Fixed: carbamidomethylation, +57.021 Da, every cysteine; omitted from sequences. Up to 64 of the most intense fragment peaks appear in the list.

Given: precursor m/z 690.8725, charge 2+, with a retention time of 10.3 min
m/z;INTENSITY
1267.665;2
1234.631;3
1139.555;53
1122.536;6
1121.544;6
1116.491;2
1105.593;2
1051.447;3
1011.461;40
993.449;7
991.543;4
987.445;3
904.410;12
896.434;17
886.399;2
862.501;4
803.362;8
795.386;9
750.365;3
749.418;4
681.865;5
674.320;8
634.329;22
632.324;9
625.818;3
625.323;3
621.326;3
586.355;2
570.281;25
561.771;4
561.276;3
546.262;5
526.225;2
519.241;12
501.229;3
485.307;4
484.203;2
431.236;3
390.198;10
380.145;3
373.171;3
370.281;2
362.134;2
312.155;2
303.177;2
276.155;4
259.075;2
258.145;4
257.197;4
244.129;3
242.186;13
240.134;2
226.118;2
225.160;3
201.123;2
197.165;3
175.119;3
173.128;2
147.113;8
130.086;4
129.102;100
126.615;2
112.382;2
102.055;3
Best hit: LKKDTYIENEK - firm, 99%
Modifications: none
Formula: C61H101N15O21
Error: +0.6 ppm
Share of listed intensity explained: 84%
Measured neutral mass: 1379.730 Da
Fragment ions: 129.102 y1-18, 1139.555 y9, 1011.461 y8, 570.281 y9^2+, 634.329 y10^2+, 896.434 y7, 242.186 b2, 519.241 y4, 390.198 y3, 795.386 y6, 632.324 y5, 147.113 y1, 993.449 y8-18, 1122.536 y9-17, 1121.544 y9-18, 681.865 precursor-18^2+, 257.197 int. KK, 561.771 y9-17^2+, 485.307 b4, 258.145 y2-18, 862.501 b7, 130.086 y1-17, 749.418 b6, 276.155 y2, 991.543 b8, 373.171 y3-17, 561.276 y9-18^2+, 1234.631 b10, 244.129 int. KD, 225.160 b2-17, 501.229 y4-18, 625.818 y10-17^2+, 102.055 immonium E, 625.323 y10-18^2+, 380.145 int. DTY, 1105.593 b9, 362.134 int. DTY-18, 586.355 b5, 370.281 b3
Probable second peptide in the scan: LSEM(+15.99)TEQDQQR, 2+, precursor 690.81. Ions: 175.119 y1, 201.123 b2, 303.177 y2, 431.236 y3, 546.262 y4, 674.320 y5, 803.362 y6, 904.410 y7, 1051.447 y8

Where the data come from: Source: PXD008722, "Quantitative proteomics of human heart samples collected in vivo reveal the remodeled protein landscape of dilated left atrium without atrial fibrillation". This one is from Homo sapiens. Sample conditions: material: right atrium biopsy; clinical group: mitral valve regurgitation; fraction: 2. Proteins were subjected to digestion with trypsin. Precursors were fragmented using HCD; instrument: Q Exactive.